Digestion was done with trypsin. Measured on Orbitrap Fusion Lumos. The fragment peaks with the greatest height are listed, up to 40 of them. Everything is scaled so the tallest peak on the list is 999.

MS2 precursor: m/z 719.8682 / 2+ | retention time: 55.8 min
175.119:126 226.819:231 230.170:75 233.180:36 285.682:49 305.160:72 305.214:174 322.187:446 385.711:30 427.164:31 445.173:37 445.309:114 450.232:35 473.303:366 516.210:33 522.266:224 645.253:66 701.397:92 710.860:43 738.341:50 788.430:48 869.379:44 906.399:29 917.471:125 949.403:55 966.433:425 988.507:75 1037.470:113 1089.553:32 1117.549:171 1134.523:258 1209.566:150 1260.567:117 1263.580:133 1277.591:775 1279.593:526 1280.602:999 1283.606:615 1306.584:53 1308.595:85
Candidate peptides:
1. [+304.2071]-PAPMSEAEFR - 99%
Precursor error: -2.0 ppm
Ions assigned: y1 at 175.119, y2-NH3 at 305.160, whole tag at 305.214, y2 at 322.187, int PMSE at 445.173, a2 at 445.309, b2 at 473.303, int PMSEA at 516.210, y4 at 522.266, int PMSEAE at 645.253, b4 at 701.397, p-H2O 2+ at 710.860, y6 at 738.341, b5 at 788.430, y7 at 869.379, b6 at 917.471, y8-NH3 at 949.403, y8 at 966.433, b7 at 988.507, y9 at 1037.470, a8 at 1089.553, b8 at 1117.549